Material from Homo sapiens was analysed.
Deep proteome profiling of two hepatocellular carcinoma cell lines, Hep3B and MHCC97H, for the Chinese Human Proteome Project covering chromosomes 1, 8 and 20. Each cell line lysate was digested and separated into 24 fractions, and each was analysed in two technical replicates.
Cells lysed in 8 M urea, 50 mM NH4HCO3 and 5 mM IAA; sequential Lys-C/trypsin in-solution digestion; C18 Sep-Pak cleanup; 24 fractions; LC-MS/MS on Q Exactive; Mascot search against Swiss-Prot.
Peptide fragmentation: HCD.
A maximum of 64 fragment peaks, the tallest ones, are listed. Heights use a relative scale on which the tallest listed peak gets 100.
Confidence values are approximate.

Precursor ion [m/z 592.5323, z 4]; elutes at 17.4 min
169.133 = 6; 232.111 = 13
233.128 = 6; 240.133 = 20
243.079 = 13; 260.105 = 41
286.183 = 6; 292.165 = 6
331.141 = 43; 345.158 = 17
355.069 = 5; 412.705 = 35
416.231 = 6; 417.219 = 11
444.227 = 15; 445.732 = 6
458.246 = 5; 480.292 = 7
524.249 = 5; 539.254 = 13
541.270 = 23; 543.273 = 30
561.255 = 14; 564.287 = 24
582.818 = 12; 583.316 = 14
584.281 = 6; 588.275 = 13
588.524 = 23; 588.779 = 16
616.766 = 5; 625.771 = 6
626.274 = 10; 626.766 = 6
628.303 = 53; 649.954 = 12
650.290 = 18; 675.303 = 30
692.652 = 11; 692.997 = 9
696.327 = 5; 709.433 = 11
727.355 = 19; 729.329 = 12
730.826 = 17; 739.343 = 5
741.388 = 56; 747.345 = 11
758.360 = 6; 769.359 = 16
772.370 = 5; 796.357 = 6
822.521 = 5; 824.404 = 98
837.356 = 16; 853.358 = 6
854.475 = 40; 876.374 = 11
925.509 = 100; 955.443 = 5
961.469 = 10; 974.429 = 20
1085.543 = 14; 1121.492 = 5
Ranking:
1) KYKPVC[Carbamidomethyl]NQVEC[Carbamidomethyl]HPYFNQR, 99%
Modifications: carbamidomethylation on C6 and carbamidomethylation on C11
Calculated monoisotopic mass: 2366.1048 Da
Intensity explained: 38%
Order not fixed by the main ion series: K1-Y2, P4-V5, N16-R18
Explained peaks:
mz,ion
417.219,y3
564.287,y4
727.355,y5
824.404,y6
412.705,y6(2+)
961.469,y7
1121.492,y8
561.255,y8(2+)
625.771,y9(2+)
675.303,y10(2+)
739.343,y11(2+)
796.357,y12(2+)
876.374,y13(2+)
974.429,y15(2+)
649.954,y15(3+)
692.652,y16(3+)
292.165,b2
445.732,b7(2+)
772.370,b12(2+)
616.766,y9-H2O(2+)
730.826,y11-NH3(2+)
588.275,precursor-NH3(4+)
650.290,internal-PYFNQ
588.524,precursor-NH3(4+) iso1
588.779,precursor-NH3(4+) iso2